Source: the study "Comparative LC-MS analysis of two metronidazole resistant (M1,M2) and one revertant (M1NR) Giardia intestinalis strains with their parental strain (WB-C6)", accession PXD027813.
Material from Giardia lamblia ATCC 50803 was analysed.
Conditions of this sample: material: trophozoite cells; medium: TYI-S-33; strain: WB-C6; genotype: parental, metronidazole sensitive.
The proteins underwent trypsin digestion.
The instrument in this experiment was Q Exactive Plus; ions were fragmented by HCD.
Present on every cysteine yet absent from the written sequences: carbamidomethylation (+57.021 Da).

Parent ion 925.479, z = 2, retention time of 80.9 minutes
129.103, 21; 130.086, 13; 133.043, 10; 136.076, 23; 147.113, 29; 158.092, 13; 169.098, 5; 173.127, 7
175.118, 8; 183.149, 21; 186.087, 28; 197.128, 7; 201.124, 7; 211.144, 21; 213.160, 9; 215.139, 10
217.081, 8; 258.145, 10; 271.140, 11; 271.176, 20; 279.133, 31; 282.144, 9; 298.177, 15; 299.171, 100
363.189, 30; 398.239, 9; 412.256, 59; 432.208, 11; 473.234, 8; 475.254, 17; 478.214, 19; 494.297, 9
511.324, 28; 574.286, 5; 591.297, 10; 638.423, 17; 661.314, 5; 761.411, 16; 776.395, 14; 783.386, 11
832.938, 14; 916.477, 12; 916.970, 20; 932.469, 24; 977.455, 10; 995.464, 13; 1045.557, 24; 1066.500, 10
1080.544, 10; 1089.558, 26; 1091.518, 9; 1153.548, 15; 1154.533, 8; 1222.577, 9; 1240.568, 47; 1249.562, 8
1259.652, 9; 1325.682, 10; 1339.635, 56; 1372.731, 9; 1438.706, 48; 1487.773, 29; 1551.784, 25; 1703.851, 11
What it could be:
  NALLVVSSAPDGIIDSEK plus a sodium ion in place of a proton (+21.982 Da), site not determined 90%
Protein: Uncharacterized protein (GL50803_0021628, A8BHN6) | Precursor neutral mass: 1848.943 Da
Peak labels:
b3: 299.171
b4: 412.256
y13: 1339.635
y14: 1438.706
y12: 1240.568
y3: 363.189
y1: 147.113
b15: 1487.773
b5: 511.324
b2: 186.087
b11: 1089.558
y15: 1551.784
y1-H2O: 129.103
a3: 271.176
prec-NH3++: 916.970
y4: 478.214
y7: 761.411
y11: 1153.548
y15++: 776.395
y16++: 832.938
y9: 995.464
y1-NH3: 130.086
a2: 158.092
prec-H2O++: 916.477
b17: 1703.851
y10: 1066.500
y5: 591.297
y9-H2O: 977.455
y2-H2O: 258.145
b13: 1259.652
b3-NH3: 282.144
b5-NH3: 494.297
b14: 1372.731
int. LV: 213.160
int. SE: 217.081
y13-H2O++: 661.314
int. AP: 169.098